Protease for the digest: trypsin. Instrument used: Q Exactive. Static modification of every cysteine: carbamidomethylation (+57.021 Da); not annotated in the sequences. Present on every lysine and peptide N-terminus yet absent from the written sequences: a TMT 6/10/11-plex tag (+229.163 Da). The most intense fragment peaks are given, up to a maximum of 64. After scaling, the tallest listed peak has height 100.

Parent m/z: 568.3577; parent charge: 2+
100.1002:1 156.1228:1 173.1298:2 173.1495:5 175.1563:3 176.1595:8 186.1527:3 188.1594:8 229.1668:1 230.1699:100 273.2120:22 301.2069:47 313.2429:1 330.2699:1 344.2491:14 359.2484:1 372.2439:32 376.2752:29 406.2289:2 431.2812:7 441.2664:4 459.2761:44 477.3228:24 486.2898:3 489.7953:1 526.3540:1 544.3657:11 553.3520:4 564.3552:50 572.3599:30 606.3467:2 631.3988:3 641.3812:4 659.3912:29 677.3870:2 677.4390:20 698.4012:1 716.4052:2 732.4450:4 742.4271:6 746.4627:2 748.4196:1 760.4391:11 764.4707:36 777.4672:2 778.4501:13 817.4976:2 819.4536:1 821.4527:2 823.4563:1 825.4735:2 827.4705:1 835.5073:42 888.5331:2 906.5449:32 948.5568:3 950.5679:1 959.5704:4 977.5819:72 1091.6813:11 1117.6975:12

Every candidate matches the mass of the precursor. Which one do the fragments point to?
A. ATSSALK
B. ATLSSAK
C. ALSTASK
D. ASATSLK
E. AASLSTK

It's E: AASLSTK.

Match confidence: 0.99
Identified fragments:
- 376.2752: y1
- 477.3228: y2
- 564.3552: y3
- 677.4390: y4
- 764.4707: y5
- 835.5073: y6
- 301.2069: b1
- 372.2439: b2
- 459.2761: b3
- 572.3599: b4
- 659.3912: b5
- 760.4391: b6
- 359.2484: y1-NH3
- 746.4627: y5-H2O
- 817.4976: y6-H2O
- 441.2664: b3-H2O
- 641.3812: b5-H2O
- 742.4271: b6-H2O
- 273.2120: a1
- 344.2491: a2
- 431.2812: a3
- 544.3657: a4
- 631.3988: a5
- 732.4450: a6
- 230.1699: intact tag